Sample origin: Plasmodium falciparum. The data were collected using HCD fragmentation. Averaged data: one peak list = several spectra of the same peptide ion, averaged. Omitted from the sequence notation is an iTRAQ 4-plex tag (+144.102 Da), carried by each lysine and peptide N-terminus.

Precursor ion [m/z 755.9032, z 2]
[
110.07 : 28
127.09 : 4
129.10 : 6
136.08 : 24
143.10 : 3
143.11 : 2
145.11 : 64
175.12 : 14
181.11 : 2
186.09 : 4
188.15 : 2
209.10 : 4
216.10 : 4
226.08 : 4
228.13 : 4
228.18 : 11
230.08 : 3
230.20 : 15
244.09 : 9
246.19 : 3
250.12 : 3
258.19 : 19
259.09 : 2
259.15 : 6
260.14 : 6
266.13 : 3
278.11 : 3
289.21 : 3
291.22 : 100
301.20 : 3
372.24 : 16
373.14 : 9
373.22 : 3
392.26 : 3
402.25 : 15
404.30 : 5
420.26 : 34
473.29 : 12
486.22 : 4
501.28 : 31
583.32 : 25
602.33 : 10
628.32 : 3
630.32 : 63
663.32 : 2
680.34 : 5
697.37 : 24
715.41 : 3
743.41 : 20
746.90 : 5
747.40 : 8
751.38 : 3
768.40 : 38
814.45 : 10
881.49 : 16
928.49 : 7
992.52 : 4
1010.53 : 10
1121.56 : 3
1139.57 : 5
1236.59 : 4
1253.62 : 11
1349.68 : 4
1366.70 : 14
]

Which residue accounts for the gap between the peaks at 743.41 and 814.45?
Between the peaks lies a gap of 71.04, matching alanine (A), for which the residue mass is 71.04.

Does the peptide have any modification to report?
Negative.

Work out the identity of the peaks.
y1 +K at 291.22, y2 +E at 420.26, y3 +Y at 583.32, y4 +N at 697.37, y5 +A at 768.40, y6 +I at 881.49, y7 +E at 1010.53, y8 +E at 1139.57, y9 +N at 1253.62, b1 +L at 258.19, b2 +N at 372.24, b3 +E at 501.28, b4 +E at 630.32, b5 +I at 743.41, b6 +A at 814.45, b7 +N at 928.49, y2-18 at 402.25, y4-17 at 680.34, y5-17 at 751.38, y7-18 at 992.52, y8-18 at 1121.56, y9-17 at 1236.59, a1 at 230.20, a3 at 473.29, a4 at 602.33, a5 at 715.41, precursor-18(2+) at 746.90, precursor-17(2+) at 747.40, internal AN at 186.09, internal NE-28 at 216.10, internal NE-18 at 226.08, internal NE at 244.09, internal NY-28 at 250.12, internal EE at 259.09, internal NY at 278.11, internal NEE at 373.14, internal NEEI at 486.22, imm(Y) at 136.08, whole tag at 145.11

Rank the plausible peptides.
LNEEIANYEK
Confidence in the match: 99%
Next best: none found

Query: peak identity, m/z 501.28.
m/z 501.28: b3, the first 3 residues (LNE), charge 1+.